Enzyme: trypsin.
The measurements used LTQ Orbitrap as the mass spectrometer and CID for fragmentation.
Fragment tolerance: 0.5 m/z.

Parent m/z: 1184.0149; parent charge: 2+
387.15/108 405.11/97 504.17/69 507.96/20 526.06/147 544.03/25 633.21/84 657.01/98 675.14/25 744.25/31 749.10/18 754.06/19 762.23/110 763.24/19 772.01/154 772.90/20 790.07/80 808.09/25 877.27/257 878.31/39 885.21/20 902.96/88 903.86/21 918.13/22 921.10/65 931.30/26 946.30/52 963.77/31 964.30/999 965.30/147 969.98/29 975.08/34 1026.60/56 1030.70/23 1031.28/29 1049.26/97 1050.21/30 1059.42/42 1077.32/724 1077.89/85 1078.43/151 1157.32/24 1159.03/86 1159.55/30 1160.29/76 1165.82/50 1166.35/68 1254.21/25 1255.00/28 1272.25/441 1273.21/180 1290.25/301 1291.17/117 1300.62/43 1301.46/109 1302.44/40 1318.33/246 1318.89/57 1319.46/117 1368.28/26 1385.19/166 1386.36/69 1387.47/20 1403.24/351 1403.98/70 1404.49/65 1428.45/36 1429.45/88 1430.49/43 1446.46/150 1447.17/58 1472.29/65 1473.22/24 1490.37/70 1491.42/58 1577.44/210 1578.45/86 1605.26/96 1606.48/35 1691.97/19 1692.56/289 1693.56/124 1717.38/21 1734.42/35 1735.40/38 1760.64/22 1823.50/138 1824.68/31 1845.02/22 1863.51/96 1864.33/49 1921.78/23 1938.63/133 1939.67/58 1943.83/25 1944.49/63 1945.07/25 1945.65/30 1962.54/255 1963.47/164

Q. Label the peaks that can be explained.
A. [(405.11, "y3 +EEK"), (504.17, "y4 +V"), (633.21, "y5 +E"), (762.23, "y6 +E"), (877.27, "y7 +D"), (964.30, "y8 +S"), (1077.32, "y9 +L"), (1318.33, "y11 +QI"), (1446.46, "y12 +Q"), (1577.44, "y13 +M"), (1692.56, "y14 +D"), (1823.50, "y15 +M"), (1938.63, "y16 +D"), (544.03, "b5"), (675.14, "b6 +M"), (790.07, "b7 +D"), (921.10, "b8 +M"), (1049.26, "b9 +Q"), (1290.25, "b11 +QI"), (1403.24, "b12 +L"), (1490.37, "b13 +S"), (1605.26, "b14 +D"), (1734.42, "b15 +E"), (1863.51, "b16 +E"), (1962.54, "b17 +V"), (744.25, "y6-H2O"), (946.30, "y8-H2O"), (1301.46, "y11-NH3"), (1428.45, "y12-H2O"), (1429.45, "y12-NH3"), (526.06, "b5-H2O"), (657.01, "b6-H2O"), (772.01, "b7-H2O"), (902.96, "b8-H2O"), (1031.28, "b9-H2O"), (1159.03, "b10-H2O"), (1160.29, "b10-NH3"), (1272.25, "b11-H2O"), (1385.19, "b12-H2O"), (1472.29, "b13-H2O"), (1717.38, "b15-NH3"), (1944.49, "b17-H2O"), (763.24, "y6 M+1"), (772.90, "b7-H2O M+1"), (878.31, "y7 M+1"), (903.86, "b8-H2O M+1"), (965.30, "y8 M+1"), (1050.21, "b9 M+1"), (1273.21, "b11-H2O M+1"), (1291.17, "b11 M+1"), (1302.44, "y11-NH3 M+1"), (1430.49, "y12-NH3 M+1"), (1473.22, "b13-H2O M+1"), (1491.42, "b13 M+1"), (1578.45, "y13 M+1"), (1693.56, "y14 M+1"), (1735.40, "b15 M+1"), (1824.68, "y15 M+1"), (1864.33, "b16 M+1"), (1939.67, "y16 M+1"), (1963.47, "b17 M+1")]

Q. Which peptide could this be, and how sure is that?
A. EGEIDMDMQQILSDEEVEEK, 99%